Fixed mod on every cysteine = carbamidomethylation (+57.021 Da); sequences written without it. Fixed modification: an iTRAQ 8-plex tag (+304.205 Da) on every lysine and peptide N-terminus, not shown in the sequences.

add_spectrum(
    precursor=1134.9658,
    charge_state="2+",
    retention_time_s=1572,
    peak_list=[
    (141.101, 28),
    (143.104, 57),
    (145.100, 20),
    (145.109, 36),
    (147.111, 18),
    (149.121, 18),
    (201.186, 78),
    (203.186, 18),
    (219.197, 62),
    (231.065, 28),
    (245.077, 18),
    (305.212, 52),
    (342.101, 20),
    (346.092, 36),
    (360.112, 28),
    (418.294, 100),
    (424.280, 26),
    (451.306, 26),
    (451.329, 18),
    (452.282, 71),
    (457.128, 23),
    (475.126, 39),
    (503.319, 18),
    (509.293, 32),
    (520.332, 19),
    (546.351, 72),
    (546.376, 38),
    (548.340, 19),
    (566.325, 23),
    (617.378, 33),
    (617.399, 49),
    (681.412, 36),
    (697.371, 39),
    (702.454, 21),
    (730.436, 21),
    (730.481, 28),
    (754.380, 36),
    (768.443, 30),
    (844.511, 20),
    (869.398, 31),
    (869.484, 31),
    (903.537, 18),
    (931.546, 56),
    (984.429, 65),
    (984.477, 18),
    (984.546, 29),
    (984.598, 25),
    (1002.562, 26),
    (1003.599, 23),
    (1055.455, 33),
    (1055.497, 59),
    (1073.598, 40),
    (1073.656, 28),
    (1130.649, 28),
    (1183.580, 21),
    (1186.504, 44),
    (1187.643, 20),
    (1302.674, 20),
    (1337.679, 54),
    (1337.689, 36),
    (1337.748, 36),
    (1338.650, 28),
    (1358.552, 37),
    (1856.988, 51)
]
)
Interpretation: LQALNSAAGGDEDDDEDDD
Confidence: probable
PTMs: only the fixed ones
Calculated monoisotopic mass: 2267.9456 Da
Mass error: -12.6 ppm
Matched intensity: 25%
Backbone bonds with an ion: 9 of 18
Protein: Large ribosomal subunit protein uL18 C-terminal eukaryotes domain-containing protein (Ahy_B02g057460, A0A445ACF8)
Protein positions: 284-302
Taxon: Arachis hypogaea
Measured neutral mass: 2267.917 Da
Fragment matches: b(1)+ = 418.294 | b(2)+ = 546.351 | b(3)+ = 617.399 | b(4)+ = 730.481 | b(5)+ = 844.511 | b(6)+ = 931.546 | b(9)+ = 1130.649 | b(10)+ = 1187.643 | b(11)+ = 1302.674 | y(2)-H2O+ = 231.065 | y(3)-H2O+ = 346.092 | y(4)-H2O+ = 475.126 | whole tag = 305.212

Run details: The material is from Arachis hypogaea. Experimental condition: run type: fraction series; material: shell; extract: high-pH reversed-phase peptide fraction; itraq channels: mixed treatment conditions. Proteolysis: trypsin. The instrument in this experiment was TripleTOF 5600.